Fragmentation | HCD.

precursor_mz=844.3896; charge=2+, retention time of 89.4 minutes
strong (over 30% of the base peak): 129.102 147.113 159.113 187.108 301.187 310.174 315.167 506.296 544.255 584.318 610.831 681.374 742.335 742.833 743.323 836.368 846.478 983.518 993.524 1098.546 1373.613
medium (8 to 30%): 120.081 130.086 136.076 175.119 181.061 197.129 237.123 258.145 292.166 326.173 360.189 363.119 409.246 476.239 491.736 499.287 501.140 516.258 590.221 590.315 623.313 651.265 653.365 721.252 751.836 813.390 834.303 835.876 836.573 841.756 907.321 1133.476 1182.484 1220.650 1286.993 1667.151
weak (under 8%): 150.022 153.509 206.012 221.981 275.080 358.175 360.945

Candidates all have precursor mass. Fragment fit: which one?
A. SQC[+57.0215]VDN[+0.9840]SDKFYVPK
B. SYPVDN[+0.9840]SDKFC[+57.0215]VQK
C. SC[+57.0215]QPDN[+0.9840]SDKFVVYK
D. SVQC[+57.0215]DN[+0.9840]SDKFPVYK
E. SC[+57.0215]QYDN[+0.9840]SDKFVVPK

D: SVQC[+57.0215]DN[+0.9840]SDKFPVYK. b and y ions with a match: 8 for A, 1 for B, 3 for C, 13 for D and 1 for E.

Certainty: 99%
Interpreted peaks:
* 506.296 = y4
* 310.174 = y2
* 159.113 = a2
* 129.102 = y1-H2O
* 742.833 = y12-NH3^2
* 147.113 = y1
* 1373.613 = y11
* 983.518 = y8
* 315.167 = b3
* 742.335 = y12-H2O^2
* 1098.546 = y9
* 187.108 = b2
* 136.076 = imm Y
* 653.365 = y5
* 835.876 = precursor-NH3^2
* 1182.484 = b10
* 130.086 = y1-NH3
* 197.129 = int PV
* 907.321 = b8
* 590.221 = b5
* 409.246 = y3
* 292.166 = y2-H2O
* 360.189 = int PVY
* 120.081 = imm F